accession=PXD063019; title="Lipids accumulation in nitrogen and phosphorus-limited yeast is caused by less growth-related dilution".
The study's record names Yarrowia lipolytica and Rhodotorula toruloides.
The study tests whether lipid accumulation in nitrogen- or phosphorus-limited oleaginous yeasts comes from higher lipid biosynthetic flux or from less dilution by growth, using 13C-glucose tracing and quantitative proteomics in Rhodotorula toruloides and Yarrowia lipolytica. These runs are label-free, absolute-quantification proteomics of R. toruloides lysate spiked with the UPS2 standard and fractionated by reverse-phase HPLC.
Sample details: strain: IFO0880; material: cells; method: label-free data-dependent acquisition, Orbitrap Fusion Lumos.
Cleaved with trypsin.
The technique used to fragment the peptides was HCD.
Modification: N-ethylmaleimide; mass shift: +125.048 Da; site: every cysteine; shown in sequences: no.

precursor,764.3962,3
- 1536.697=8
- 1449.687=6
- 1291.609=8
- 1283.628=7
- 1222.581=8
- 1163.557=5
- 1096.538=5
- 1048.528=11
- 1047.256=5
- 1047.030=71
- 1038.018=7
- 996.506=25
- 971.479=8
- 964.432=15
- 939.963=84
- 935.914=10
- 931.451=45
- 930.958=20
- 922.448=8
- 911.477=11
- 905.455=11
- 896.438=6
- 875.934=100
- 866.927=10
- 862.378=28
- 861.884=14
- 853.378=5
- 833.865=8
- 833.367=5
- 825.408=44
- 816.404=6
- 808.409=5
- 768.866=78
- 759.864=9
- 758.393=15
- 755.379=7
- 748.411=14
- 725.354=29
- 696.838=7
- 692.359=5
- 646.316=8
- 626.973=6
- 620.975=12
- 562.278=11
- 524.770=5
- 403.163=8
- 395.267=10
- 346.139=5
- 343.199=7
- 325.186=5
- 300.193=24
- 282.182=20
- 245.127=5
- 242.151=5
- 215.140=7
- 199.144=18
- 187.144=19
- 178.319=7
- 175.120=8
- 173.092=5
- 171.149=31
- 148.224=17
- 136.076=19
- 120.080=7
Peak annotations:
175.120,y1
748.411,y7
911.477,y8
1048.528,y9
524.770,y9(2+)
1163.557,y10
1291.609,y12
646.316,y12(2+)
696.838,y13(2+)
1449.687,y14
725.354,y14(2+)
768.866,y15(2+)
825.408,y16(2+)
875.934,y17(2+)
939.963,y18(2+)
996.506,y19(2+)
1047.030,y20(2+)
199.144,b2
300.193,b3
759.864,y15-H2O(2+)
816.404,y16-H2O(2+)
866.927,y17-H2O(2+)
930.958,y18-H2O(2+)
931.451,y18-NH3(2+)
1038.018,y20-H2O(2+)
282.182,b3-H2O
395.267,b4-H2O
171.149,a2
758.393,precursor-H2O(3+)
187.144,internal-TI-CO
215.140,internal-TI
242.151,internal-IQ
325.186,internal-TIQ-H2O
343.199,internal-TIQ
120.080,imm. F
136.076,imm. Y
Best match: VVTIQTISGTGAN[Deamidated]HYGGAFLQR
Posterior probability: 99%
Other candidates: none
Modifications: deamidation on N13 | Chemical formula: C101H159N29O32 | Precursor mass error: -1.7 ppm | Matched intensity: 76% | Backbone bonds with an ion: 14 of 21 | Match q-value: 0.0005 | Residues the ladder does not order: G11-A12, G16-Q21